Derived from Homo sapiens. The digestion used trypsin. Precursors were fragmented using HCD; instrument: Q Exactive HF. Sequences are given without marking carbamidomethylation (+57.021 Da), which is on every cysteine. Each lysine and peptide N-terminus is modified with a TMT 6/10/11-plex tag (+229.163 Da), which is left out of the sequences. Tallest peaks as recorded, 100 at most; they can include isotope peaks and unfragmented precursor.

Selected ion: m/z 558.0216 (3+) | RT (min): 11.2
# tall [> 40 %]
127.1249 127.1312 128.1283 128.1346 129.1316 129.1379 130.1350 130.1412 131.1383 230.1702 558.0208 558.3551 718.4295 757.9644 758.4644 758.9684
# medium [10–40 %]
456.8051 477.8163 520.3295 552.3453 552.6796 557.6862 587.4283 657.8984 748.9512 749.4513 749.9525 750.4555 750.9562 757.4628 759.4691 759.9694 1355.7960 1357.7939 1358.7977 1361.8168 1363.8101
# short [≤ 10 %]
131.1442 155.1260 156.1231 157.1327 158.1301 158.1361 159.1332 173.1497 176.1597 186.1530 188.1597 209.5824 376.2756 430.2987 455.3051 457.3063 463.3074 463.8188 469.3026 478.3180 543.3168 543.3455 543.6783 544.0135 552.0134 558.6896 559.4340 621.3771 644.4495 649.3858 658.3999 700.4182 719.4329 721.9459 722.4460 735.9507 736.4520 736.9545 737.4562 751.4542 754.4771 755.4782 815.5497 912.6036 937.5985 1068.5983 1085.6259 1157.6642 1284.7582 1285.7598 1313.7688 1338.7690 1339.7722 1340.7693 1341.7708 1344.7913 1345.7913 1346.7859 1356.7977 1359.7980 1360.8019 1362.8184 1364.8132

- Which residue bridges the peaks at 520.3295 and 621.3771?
  Spacing 101.0476 -> threonine (T), residue mass 101.0477.

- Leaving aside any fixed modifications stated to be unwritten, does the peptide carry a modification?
  None to report.

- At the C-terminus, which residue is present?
  Lysine, K.

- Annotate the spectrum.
  y(1) +K = 376.28; y(2) +S = 463.31; y(3) +G = 520.33; y(4) +T = 621.38; y(5) +P = 718.43; y(9) = 1085.63; y(9)++ = 543.32; b(1) +K = 587.43; b(2) +G = 644.45; b(5)++ +PGR = 477.82; y(5)-H2O = 700.42; y(9)-NH3 = 1068.60; b(5)-NH3 = 937.60; b(5)-NH3++ = 469.30; precursor-H2O+++ = 552.01; precursor-NH3+++ = 552.35; precursor+++ = 558.02; intact tag = 230.17; tag reporter = 127.12; tag reporter = 127.13; tag reporter = 128.13; tag reporter = 128.13; tag reporter = 129.13; tag reporter = 129.14; tag reporter = 130.14; tag reporter = 130.14; tag reporter = 131.14; tag reporter = 131.14; b(5)++ isotope = 478.32; precursor-NH3+++ isotope = 552.68; precursor+++ isotope = 558.36; precursor+++ 2nd isotope = 558.69; y(5) isotope = 719.43

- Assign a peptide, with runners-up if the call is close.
  KGPGRPTGSK
Assignment confidence: confident, 99%